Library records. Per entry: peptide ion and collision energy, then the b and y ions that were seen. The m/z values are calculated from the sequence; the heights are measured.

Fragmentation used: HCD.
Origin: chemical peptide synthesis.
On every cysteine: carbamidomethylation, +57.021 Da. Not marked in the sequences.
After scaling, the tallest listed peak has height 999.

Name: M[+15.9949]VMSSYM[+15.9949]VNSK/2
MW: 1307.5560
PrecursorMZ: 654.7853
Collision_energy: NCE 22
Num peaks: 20
147.113 30 y1
234.145 40 y2
247.111 579 b2
348.188 100 y3
378.152 390 b3
447.256 60 y4
465.184 80 b4
531.733 50 y9^2+
552.216 10 b5
594.292 70 y5
715.279 10 b6
757.355 120 y6
844.387 230 y7
862.314 20 b7
931.419 709 y8
961.383 60 b8
1062.459 999 y9
1075.426 30 b9
1161.528 40 y10
1162.458 20 b10

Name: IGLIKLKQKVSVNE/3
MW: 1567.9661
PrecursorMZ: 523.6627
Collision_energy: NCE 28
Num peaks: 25
148.060 400 y1
171.113 150 b2
262.103 150 y2
284.197 90 b3
361.172 20 y3
383.781 10 b7^2+
397.281 20 b4
448.204 50 y4
466.264 10 y8^2+
511.858 20 b9^2+
522.806 10 y9^2+
525.376 40 b5
561.392 40 b10^2+
586.854 100 y10^2+
604.908 30 b11^2+
638.460 20 b6
643.396 180 y11^2+
654.442 170 b12^2+
675.367 30 y6
699.938 180 y12^2+
711.464 350 b13^2+
728.448 999 y13^2+
803.426 40 y7
931.521 20 y8
1044.605 20 y9

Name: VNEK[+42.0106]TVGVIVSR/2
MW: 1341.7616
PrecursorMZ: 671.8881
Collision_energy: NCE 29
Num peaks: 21
175.119 50 y1
214.119 270 b2
262.151 200 y2
343.161 160 b3
361.219 210 y3
474.303 380 y4
500.811 70 y9^2+
513.267 140 b4
565.332 70 y10^2+
573.372 120 y5
614.314 60 b5
622.354 40 y11^2+
630.393 949 y6
713.383 30 b6
729.462 559 y7
770.404 30 b7
830.509 999 y8
869.473 30 b8
1000.615 330 y9
1129.658 290 y10
1243.700 30 y11

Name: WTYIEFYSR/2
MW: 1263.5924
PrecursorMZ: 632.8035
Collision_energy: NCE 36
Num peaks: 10
175.119 160 y1
262.151 90 y2
288.134 170 b2
425.214 150 y3
451.198 20 b3
572.283 529 y4
701.325 779 y5
814.409 589 y6
977.473 999 y7
1078.520 460 y8

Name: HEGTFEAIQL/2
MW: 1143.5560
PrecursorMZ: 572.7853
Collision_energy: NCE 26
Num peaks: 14
132.102 50 y1
260.160 280 y2
267.109 20 b2
351.148 70 b6^2+
373.245 30 y3
386.667 230 b7^2+
443.209 80 b8^2+
507.238 10 b9^2+
572.246 10 b5
573.324 30 y5
701.289 230 b6
772.326 999 b7
885.410 739 b8
1013.469 130 b9

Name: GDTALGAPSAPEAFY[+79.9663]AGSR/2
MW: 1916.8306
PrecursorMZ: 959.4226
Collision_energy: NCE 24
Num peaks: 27
274.103 20 b3
319.172 10 y3
345.140 70 b4
390.210 30 y4
458.225 100 b5
515.246 50 b6
586.283 450 b7
633.239 20 y5
666.785 200 y12^2+
683.336 10 b8
702.303 70 y13^2+
730.814 60 y14^2+
770.368 20 b9
780.308 20 y6
787.356 90 y15^2+
822.875 20 y16^2+
841.405 100 b10
851.345 30 y7
873.398 20 y17^2+
1077.440 350 y9
1148.477 60 y10
1235.509 50 y11
1285.606 10 b14
1332.562 999 y12
1403.599 50 y13
1460.621 210 y14
1573.705 10 y15

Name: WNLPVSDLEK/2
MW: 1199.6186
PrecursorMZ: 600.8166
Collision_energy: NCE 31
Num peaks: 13
147.113 40 y1
276.155 20 y2
301.130 549 b2
389.239 60 y3
394.213 110 y7^2+
414.214 90 b3
450.755 50 y8^2+
504.266 40 y4
591.298 100 y5
690.367 90 y6
787.420 999 y7
900.504 290 y8
1014.547 140 y9

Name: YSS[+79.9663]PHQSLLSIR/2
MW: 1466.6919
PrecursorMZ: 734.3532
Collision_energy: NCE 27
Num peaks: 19
175.119 60 y1
251.103 10 b2
288.203 20 y2
375.235 70 y3
418.101 40 b3
477.280 110 y8^2+
488.319 50 y4
525.806 999 y9^2+
601.403 30 y5
609.306 100 y10^2+
652.213 30 b5
652.822 30 y11^2+
688.435 140 y6
780.271 30 b6
816.494 370 y7
953.553 30 y8
980.387 10 b8
1050.605 210 y9
1093.471 20 b9

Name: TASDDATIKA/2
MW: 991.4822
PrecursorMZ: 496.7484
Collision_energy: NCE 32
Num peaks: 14
173.092 659 b2
218.150 410 y2
260.124 40 b3
331.234 150 y3
375.151 20 b4
432.282 100 y4
446.225 20 y9^2+
490.178 220 b5
503.319 140 y5
561.215 30 b6
618.346 190 y6
733.373 150 y7
820.405 999 y8
891.442 160 y9

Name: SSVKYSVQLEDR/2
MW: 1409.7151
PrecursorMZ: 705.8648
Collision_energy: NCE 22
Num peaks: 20
175.119 180 y1
274.140 60 b3
290.146 170 y2
402.235 190 b4
419.188 60 y3
532.273 90 y4
565.298 310 b5
569.299 619 y9^2+
618.833 360 y10^2+
652.330 370 b6
660.331 220 y5
662.349 40 y11^2+
751.398 130 b7
759.400 150 y6
846.432 619 y7
879.457 70 b8
1009.495 999 y8
1121.584 100 b10
1137.590 170 y9
1236.611 100 b11

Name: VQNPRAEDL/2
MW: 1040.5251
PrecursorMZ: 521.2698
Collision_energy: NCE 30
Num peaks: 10
132.102 70 y1
228.134 490 b2
247.129 70 y2
342.177 80 b3
471.736 50 y8^2+
700.362 470 y6
795.411 60 b7
814.405 999 y7
910.438 60 b8
942.464 110 y8

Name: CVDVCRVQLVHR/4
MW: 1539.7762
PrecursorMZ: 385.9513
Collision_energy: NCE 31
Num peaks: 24
156.593 70 y2^2+
175.119 490 y1
206.127 20 y3^2+
260.106 70 b2
262.669 20 y4^2+
312.178 509 y2
356.535 10 y8^3+
375.133 80 b3
389.557 30 y9^3+
395.670 60 b6^2+
411.246 340 y3
427.900 20 y10^3+
445.205 50 b7^2+
454.283 110 y7^2+
509.234 20 b8^2+
524.330 160 y4
534.298 999 y8^2+
583.832 230 y9^2+
641.346 410 y10^2+
652.389 70 y5
751.457 50 y6
790.333 10 b6
889.402 30 b7
1017.460 20 b8

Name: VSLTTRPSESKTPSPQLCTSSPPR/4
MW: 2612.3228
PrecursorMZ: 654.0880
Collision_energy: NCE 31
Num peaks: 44
175.119 156 y1
185.116 48 y3^2+
187.108 566 b2
272.172 96 y2
369.224 457 y3
402.687 96 y7^2+
456.257 361 y4
459.229 24 y8^2+
486.261 24 b9^2+
519.268 48 y14^3+
543.289 662 y5
548.279 36 y15^3+
571.785 481 y10^2+
615.301 36 y11^2+
620.304 24 y17^3+
644.336 999 y6
657.339 24 b18^3+
658.388 48 b6
663.827 265 y12^2+
704.688 24 y19^3+
714.351 84 y13^2+
736.391 60 b14^2+
738.371 156 y20^3+
772.053 301 y21^3+
781.393 48 b22^3+
784.918 24 b15^2+
804.367 782 y7
809.748 493 y22^3+
821.914 48 y15^2+
838.759 626 y23^3+
848.947 180 b16^2+
905.489 84 b17^2+
917.451 373 y8
971.516 36 b9
978.478 48 y18^2+
985.504 24 b18^2+
1045.510 72 y9
1056.529 36 y19^2+
1058.548 36 b10
1142.562 205 y10
1229.594 36 y11
1287.690 24 b12
1326.647 180 y12
1427.695 36 y13

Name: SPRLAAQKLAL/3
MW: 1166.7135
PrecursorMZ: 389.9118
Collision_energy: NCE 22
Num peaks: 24
132.102 410 y1
185.092 20 b2
203.139 130 y2
227.642 110 b4^2+
263.161 420 b5^2+
286.692 110 y5^2+
298.679 220 b6^2+
322.211 180 y6^2+
341.193 50 b3
362.709 60 b7^2+
426.756 50 b8^2+
444.318 360 y4
454.277 220 b4
483.298 270 b9^2+
492.322 160 y9^2+
518.817 999 b10^2+
525.314 549 b5
540.848 559 y10^2+
572.377 480 y5
596.352 240 b6
643.414 340 y6
714.451 40 y7
724.410 140 b7
852.505 20 b8